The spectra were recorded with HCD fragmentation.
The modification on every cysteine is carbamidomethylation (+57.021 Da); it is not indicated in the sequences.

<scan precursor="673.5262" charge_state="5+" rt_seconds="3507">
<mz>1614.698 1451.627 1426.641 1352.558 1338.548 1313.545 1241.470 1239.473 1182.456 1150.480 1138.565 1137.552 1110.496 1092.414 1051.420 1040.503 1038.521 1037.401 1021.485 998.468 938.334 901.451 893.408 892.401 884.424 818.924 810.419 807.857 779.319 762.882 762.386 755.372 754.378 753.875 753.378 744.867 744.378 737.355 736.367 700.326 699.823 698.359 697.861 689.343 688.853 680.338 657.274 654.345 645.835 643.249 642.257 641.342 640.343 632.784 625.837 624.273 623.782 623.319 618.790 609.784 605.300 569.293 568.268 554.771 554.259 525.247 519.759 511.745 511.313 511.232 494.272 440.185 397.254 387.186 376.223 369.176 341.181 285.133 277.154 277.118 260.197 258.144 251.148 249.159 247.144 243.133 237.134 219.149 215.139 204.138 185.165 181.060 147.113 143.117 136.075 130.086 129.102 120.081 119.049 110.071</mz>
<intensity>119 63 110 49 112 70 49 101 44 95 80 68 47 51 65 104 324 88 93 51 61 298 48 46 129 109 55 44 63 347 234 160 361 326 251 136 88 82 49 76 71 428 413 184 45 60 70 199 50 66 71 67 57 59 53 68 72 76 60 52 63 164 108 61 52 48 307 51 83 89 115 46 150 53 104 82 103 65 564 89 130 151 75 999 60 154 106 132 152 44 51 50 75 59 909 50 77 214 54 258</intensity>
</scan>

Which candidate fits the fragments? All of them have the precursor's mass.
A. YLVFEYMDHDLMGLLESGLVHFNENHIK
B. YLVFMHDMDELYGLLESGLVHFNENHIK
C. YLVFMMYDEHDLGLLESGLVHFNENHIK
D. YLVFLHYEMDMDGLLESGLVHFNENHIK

A = YLVFEYMDHDLMGLLESGLVHFNENHIK.

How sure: almost certain, 99%
Peak assignments: 147.113 y1; 260.197 y2; 397.254 y3; 640.343 y5; 754.378 y6; 901.451 y7; 1038.521 y8; 519.759 y8++; 569.293 y9++; 625.837 y10++; 654.345 y11++; 697.861 y12++; 762.386 y13++; 818.924 y14++; 277.154 b2; 376.223 b3; 1313.545 b10; 657.274 b10++; 1426.641 b11; 1614.698 b13; 807.857 b13++; 129.102 y1-H2O; 130.086 y1-NH3; 494.272 y4-NH3; 623.319 y5-NH3; 736.367 y6-H2O; 737.355 y6-NH3; 884.424 y7-NH3; 1021.485 y8-NH3; 645.835 y11-NH3++; 688.853 y12-H2O++; 689.343 y12-NH3++; 753.378 y13-H2O++; 753.875 y13-NH3++; 810.419 y14-NH3++; 249.159 a2; 215.139 int LE-CO; 219.149 int VF-CO; 237.134 int VH; 243.133 int LE; 247.144 int VF; 251.148 int HI; 258.144 int SGL; 277.118 int FE; 285.133 int HF; 387.186 int LESG; 110.071 immonium H; 120.081 immonium F; 136.075 immonium Y; 698.359 y12++ isotope; 762.882 y13++ isotope